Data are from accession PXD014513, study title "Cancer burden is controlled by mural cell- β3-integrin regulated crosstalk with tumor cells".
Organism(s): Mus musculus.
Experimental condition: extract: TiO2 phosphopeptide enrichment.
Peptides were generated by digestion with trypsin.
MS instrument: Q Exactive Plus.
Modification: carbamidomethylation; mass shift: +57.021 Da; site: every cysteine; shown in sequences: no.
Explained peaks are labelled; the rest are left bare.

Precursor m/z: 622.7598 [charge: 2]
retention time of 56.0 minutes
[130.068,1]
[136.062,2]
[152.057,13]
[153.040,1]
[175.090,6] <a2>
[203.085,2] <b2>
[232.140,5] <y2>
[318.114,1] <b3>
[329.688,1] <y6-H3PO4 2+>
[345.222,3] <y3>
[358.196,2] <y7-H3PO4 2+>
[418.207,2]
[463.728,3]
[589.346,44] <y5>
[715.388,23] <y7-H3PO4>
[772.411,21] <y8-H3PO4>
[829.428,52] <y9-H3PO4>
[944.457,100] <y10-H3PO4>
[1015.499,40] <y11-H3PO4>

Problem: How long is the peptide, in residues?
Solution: Length: 12 residues.

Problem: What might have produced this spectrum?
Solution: MADGGGS(+79.97)PFLGR - very high, 99%

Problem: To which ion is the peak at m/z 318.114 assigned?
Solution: m/z 318.114 is identified as b3, representing the first 3 residues (MAD), charge 1+.